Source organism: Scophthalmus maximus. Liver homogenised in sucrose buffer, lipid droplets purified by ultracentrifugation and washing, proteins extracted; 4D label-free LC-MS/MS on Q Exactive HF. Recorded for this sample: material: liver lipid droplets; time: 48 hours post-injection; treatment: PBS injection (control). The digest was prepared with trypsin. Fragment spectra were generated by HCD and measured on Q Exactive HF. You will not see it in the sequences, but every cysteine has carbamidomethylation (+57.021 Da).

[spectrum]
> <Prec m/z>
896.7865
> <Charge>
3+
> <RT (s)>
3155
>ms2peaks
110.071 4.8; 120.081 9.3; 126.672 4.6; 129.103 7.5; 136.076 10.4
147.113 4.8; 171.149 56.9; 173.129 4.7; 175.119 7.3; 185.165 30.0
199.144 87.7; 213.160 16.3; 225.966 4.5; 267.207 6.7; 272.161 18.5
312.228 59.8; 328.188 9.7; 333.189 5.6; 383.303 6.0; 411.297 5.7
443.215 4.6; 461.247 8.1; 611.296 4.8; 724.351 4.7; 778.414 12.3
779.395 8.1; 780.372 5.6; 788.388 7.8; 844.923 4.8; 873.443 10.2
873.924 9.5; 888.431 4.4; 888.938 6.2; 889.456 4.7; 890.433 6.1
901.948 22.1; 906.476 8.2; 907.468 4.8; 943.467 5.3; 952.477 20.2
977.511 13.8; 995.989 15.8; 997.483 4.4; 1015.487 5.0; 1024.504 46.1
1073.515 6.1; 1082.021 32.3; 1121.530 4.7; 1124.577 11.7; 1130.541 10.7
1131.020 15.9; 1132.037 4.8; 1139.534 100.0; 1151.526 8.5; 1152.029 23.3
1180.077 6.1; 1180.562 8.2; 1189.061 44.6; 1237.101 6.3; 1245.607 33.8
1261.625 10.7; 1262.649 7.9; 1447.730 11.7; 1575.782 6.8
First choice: VVLVDN[Deamidated]GSTGGLQGEHFAQGFIQTGR - 99%
Modified residues: deamidation on N6
Formula: C117H182N34O39
Monoisotopic mass: 2687.3303 Da
Precursor mass error: +2.7 ppm
Matched intensity: 84%
Backbone bonds with an ion: 20 of 25
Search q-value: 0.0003
Stretches of unproven order: G14-E15, G20-I22, T24-G25
Fragment matches:
110.071 → immonium H
120.081 → immonium F
171.149 → a2
175.119 → y1
185.165 → int. VL-CO
199.144 → b2
213.160 → int. VL
312.228 → b3
328.188 → int. LVD
333.189 → y3
383.303 → a4
411.297 → b4
443.215 → int. LVDN[Deamidated]
461.247 → y4
724.351 → y13^2+
778.414 → y7
779.395 → y14-H2O^2+
788.388 → y14^2+
844.923 → y15^2+
873.443 → y16^2+
889.456 → y8-NH3
901.948 → y17^2+
906.476 → y8
943.467 → b10
952.477 → y18^2+
977.511 → y9
995.989 → y19^2+
1015.487 → y20-H2O^2+
1024.504 → y20^2+
1073.515 → y21-NH3^2+
1082.021 → y21^2+
1124.577 → y10
1130.541 → y22-H2O^2+
1131.020 → y22-NH3^2+
1139.534 → y22^2+
1180.077 → y23-H2O^2+
1180.562 → y23-NH3^2+
1189.061 → y23^2+
1237.101 → y24-NH3^2+
1245.607 → y24^2+
1261.625 → y11
1447.730 → y13
1575.782 → y14